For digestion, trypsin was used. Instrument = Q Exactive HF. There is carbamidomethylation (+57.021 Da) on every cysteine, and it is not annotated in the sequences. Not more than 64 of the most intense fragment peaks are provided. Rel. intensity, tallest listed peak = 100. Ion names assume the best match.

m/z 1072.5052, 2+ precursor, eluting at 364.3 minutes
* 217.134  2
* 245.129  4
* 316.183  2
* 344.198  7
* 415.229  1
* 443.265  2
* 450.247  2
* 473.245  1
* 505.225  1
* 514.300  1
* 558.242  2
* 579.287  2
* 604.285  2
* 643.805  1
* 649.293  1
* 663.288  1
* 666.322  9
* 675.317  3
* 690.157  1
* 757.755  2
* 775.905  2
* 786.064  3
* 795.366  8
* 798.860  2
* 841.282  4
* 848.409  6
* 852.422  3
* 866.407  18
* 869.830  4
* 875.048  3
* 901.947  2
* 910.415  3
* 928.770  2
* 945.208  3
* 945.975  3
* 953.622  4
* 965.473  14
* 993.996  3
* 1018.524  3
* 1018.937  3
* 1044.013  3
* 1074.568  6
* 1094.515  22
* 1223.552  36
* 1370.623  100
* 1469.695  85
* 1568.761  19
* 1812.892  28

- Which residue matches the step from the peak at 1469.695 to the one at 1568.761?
  The residue mass of valine (V) is 99.068, which matches the gap of 99.066.

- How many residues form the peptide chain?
  18 residues.

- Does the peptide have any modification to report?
  None.

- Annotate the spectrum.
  [(450.247, "y3"), (579.287, "y4"), (666.322, "y5"), (795.366, "y6"), (866.407, "y7"), (965.473, "y8"), (1094.515, "y9"), (1223.552, "y10"), (1370.623, "y11"), (1469.695, "y12"), (1568.761, "y13"), (1812.892, "y15"), (675.317, "b6"), (649.293, "y5-NH3"), (558.242, "b5-H2O"), (217.134, "int PF-CO"), (245.129, "int PF"), (344.198, "int PFV"), (443.265, "int PFVV")]

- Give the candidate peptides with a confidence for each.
  EMAPFVVFEEVAESEFQR (secure)

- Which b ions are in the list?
  b6.

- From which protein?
  Putative SUMO activating enzyme (BN1205_009270, B9QHY6, Toxoplasma gondii), residues 107 to 124.